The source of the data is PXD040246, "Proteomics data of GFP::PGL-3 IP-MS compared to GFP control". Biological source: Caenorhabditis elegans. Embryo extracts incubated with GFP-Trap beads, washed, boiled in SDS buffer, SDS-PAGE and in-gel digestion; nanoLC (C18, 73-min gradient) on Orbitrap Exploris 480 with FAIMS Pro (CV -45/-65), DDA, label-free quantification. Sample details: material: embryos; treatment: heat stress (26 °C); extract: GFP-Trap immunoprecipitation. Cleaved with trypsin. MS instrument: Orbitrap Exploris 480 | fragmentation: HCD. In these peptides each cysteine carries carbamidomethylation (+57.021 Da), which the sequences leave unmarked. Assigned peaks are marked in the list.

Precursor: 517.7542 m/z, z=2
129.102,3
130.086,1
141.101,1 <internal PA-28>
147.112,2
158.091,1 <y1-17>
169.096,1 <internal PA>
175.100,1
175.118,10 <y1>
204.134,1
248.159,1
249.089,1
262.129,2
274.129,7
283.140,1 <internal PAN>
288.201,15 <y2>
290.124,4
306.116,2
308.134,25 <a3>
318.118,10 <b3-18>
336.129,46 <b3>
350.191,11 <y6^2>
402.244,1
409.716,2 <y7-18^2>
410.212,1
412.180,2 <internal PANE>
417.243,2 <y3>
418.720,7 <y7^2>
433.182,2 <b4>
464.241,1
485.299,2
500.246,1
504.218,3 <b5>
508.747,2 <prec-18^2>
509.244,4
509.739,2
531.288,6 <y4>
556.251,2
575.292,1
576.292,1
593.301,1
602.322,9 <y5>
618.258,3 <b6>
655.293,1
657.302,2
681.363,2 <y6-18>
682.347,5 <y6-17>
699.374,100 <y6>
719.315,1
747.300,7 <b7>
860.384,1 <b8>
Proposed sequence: (pyro)-QSHPANELR
Estimated probability: 99%
Modified residues: cyclisation to pyroglutamate on the N-terminus
Formula: C43H67N15O15
Theoretical neutral mass: 1033.4941 Da
Mass error: -0.3 ppm
Share of listed intensity explained: 84%
Species: Caenorhabditis elegans
Observed mass: 1033.494 Da
Order taken from the database: Q1-S2